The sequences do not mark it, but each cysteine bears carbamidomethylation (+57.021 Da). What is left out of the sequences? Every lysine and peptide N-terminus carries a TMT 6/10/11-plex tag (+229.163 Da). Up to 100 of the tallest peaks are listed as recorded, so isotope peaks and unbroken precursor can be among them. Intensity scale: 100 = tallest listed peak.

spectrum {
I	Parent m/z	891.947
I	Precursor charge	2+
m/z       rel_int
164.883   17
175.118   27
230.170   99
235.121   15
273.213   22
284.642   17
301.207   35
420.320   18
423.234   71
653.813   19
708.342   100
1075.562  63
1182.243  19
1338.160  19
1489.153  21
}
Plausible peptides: {"AYEDPAQGALDFTR": "very likely"}
Modified residues: only the fixed ones
Elemental formula: C76[13C]4H120N19[15N]O26
Share of listed intensity explained: 74%
Cleavages seen: 4 of 13
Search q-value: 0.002
Precursor neutral mass: 1781.879 Da
Cleavage: one end was not made by the enzyme
Order taken from the database: Y2-D4, P5-D11, F12-T13
Assignments:
* 708.342 = b(4)
* 230.170 = intact tag
* 423.234 = y(3)
* 1075.562 = y(10)
* 301.207 = b(1)
* 175.118 = y(1)
* 273.213 = a(1)

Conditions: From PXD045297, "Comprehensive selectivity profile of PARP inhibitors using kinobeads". The biological source of the sample is Homo sapiens. The sample: material: lysate mix of HEK293, K-562, HepG2 cells and placenta; method: kinobeads pull-down, TMT labelled. Digestion enzyme: trypsin.